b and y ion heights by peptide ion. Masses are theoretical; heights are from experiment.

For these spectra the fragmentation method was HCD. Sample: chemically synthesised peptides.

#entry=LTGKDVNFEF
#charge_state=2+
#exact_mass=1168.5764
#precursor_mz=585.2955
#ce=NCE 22
m/z	norm. int.	assignment
166.086	0.70	y(1)
215.139	0.37	b(2)
295.129	0.21	y(2)
364.701	0.03	b(7)(2+)
400.255	0.02	b(4)
438.235	0.25	b(8)(2+)
442.197	0.08	y(3)
502.756	1.00	b(9)(2+)
515.282	0.02	b(5)
528.753	0.03	y(9)(2+)
556.240	0.03	y(4)
614.351	0.10	b(6)
728.394	0.20	b(7)
875.462	0.31	b(8)
955.452	0.19	y(8)
1004.505	0.30	b(9)
1056.500	0.07	y(9)

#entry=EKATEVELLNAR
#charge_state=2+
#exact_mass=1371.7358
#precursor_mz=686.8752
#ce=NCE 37
m/z	norm. int.	assignment
175.119	0.27	y(1)
246.156	0.12	y(2)
258.145	0.23	b(2)
329.182	0.52	b(3)
360.199	0.20	y(3)
430.230	0.06	b(4)
473.283	0.27	y(4)
559.272	0.03	b(5)
586.367	0.53	y(5)
622.354	0.06	y(11)(2+)
658.341	0.02	b(6)
715.410	0.70	y(6)
787.383	0.01	b(7)
814.478	0.75	y(7)
943.521	0.55	y(8)
1044.568	0.80	y(9)
1115.605	1.00	y(10)

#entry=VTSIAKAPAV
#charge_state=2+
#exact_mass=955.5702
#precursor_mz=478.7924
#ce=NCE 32
m/z	norm. int.	assignment
118.086	0.25	y(1)
189.123	0.09	y(2)
201.123	0.87	b(2)
286.176	0.79	y(3)
288.155	0.03	b(3)
335.218	0.05	y(7)(2+)
357.213	0.47	y(4)
485.308	0.34	y(5)
556.345	1.00	y(6)
669.429	0.29	y(7)
671.409	0.09	b(7)
756.461	0.55	y(8)
839.499	0.05	b(9)
857.509	0.14	y(9)

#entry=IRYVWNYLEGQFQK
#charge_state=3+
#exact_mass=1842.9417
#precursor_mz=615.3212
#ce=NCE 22
m/z	norm. int.	assignment
147.113	0.06	y(1)
270.192	0.01	b(2)
275.171	0.03	y(2)
359.705	0.02	b(5)(2+)
368.685	0.04	y(6)(2+)
416.727	0.16	b(6)(2+)
422.240	0.06	y(3)
425.227	0.13	y(7)(2+)
498.259	0.40	b(7)(2+)
506.759	0.06	y(8)(2+)
550.298	0.04	y(4)
554.801	0.12	b(8)(2+)
563.780	0.03	y(9)(2+)
607.320	0.51	y(5)
619.322	0.08	b(9)(2+)
656.820	0.02	y(10)(2+)
711.862	0.02	b(11)(2+)
736.362	1.00	y(6)
785.396	0.02	b(12)(2+)
832.446	0.43	b(6)
849.446	0.49	y(7)
995.510	0.46	b(7)
1012.510	0.08	y(8)
1108.594	0.06	b(8)
1126.553	0.03	y(9)

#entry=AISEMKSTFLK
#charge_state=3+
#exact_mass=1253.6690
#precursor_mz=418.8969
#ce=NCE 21
m/z	norm. int.	assignment
147.113	0.02	y(1)
185.128	0.08	b(2)
427.744	0.06	y(7)(2+)
492.265	0.02	y(8)(2+)
535.781	1.00	y(9)(2+)
592.323	0.11	y(10)(2+)
595.345	0.03	y(5)
723.440	0.02	y(6)
854.480	0.02	y(7)

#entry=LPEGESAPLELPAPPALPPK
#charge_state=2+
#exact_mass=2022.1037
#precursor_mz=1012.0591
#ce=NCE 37
m/z	norm. int.	assignment
147.113	0.05	y(1)
211.144	0.16	b(2)
244.166	0.41	y(2)
340.187	0.24	b(3)
341.218	1.00	y(3)
397.208	0.03	b(4)
454.302	0.04	y(4)
526.251	0.07	b(5)
613.283	0.03	b(6)
622.392	0.05	y(6)
684.320	0.08	b(7)
719.445	0.33	y(7)
781.373	0.02	b(8)
790.482	0.02	y(8)
887.535	0.12	y(9)
1023.499	0.06	b(10)
1136.583	0.05	b(11)
1304.673	0.03	b(13)
1339.798	0.05	y(13)

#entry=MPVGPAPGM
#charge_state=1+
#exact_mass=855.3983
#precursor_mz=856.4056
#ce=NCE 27
m/z	norm. int.	assignment
229.101	0.03	b(2)
304.133	1.00	y(3)
328.169	0.10	b(3)
375.170	0.05	y(4)
385.190	0.08	b(4)
472.222	0.21	y(5)
482.243	0.05	b(5)
529.244	0.42	y(6)
553.280	0.78	b(6)
628.312	0.06	y(7)
650.333	0.03	b(7)
707.354	0.08	b(8)
725.365	0.23	y(8)

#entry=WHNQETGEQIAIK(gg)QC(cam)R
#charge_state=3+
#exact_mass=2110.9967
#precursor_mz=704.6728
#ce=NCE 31
m/z	norm. int.	assignment
175.119	0.07	y(1)
324.146	0.30	b(2)
335.150	0.13	y(2)
353.177	0.10	y(4)(2+)
398.672	0.03	b(6)(2+)
409.719	0.19	y(5)(2+)
427.183	0.03	b(7)(2+)
438.188	0.05	b(3)
445.237	0.15	y(6)(2+)
463.208	0.37	y(3)
491.704	0.16	b(8)(2+)
501.779	0.06	y(7)(2+)
555.734	0.27	b(9)(2+)
565.809	0.02	y(8)(2+)
566.247	0.06	b(4)
612.276	0.11	b(10)(2+)
647.794	0.03	b(11)(2+)
695.290	0.14	b(5)
705.346	0.80	y(4)
709.364	0.01	y(11)(2+)
796.337	0.13	b(6)
818.430	0.62	y(5)
837.915	0.02	y(13)(2+)
853.359	0.12	b(7)
889.467	1.00	y(6)
894.937	0.04	y(14)(2+)
963.466	0.01	y(15)(2+)
982.401	0.23	b(8)
1002.551	0.25	y(7)
1110.460	0.36	b(9)
1130.610	0.06	y(8)
1223.544	0.05	b(10)
1294.581	0.06	b(11)
1316.674	0.02	y(10)
1407.665	0.02	b(12)
1417.722	0.02	y(11)

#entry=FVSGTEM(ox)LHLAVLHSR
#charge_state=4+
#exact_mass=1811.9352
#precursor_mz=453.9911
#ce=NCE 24
m/z	norm. int.	assignment
175.119	0.01	y(1)
247.144	0.43	b(2)
256.651	0.05	y(4)(2+)
262.151	0.05	y(2)
306.185	0.04	y(5)(2+)
311.519	0.01	y(8)(3+)
334.176	0.04	b(3)
398.245	0.04	y(7)(2+)
399.210	0.16	y(3)
441.240	0.03	y(11)(3+)
466.775	0.12	y(8)(2+)
474.922	0.28	y(12)(3+)
493.929	0.23	y(13)(3+)
512.294	0.15	y(4)
517.938	0.03	b(14)(3+)
522.940	1.00	y(14)(3+)
523.317	0.09	y(9)(2+)
555.963	0.04	y(15)(3+)
596.835	0.25	y(10)(2+)
611.362	0.13	y(5)
661.356	0.41	y(11)(2+)
682.399	0.15	y(6)
711.880	0.40	y(12)(2+)
740.390	0.35	y(13)(2+)
783.906	0.16	y(14)(2+)
795.484	0.05	y(7)
932.542	0.03	y(8)

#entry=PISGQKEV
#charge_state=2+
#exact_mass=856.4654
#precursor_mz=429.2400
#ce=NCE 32
m/z	norm. int.	assignment
118.086	0.10	y(1)
211.144	0.47	b(2)
247.129	0.03	y(2)
298.176	0.14	b(3)
355.198	0.05	b(4)
370.701	0.14	b(7)(2+)
375.224	0.39	y(3)
380.714	0.01	y(7)(2+)
483.256	0.13	b(5)
503.282	0.05	y(4)
560.304	0.11	y(5)
611.351	0.18	b(6)
647.336	1.00	y(6)
740.394	0.06	b(7)
760.420	0.35	y(7)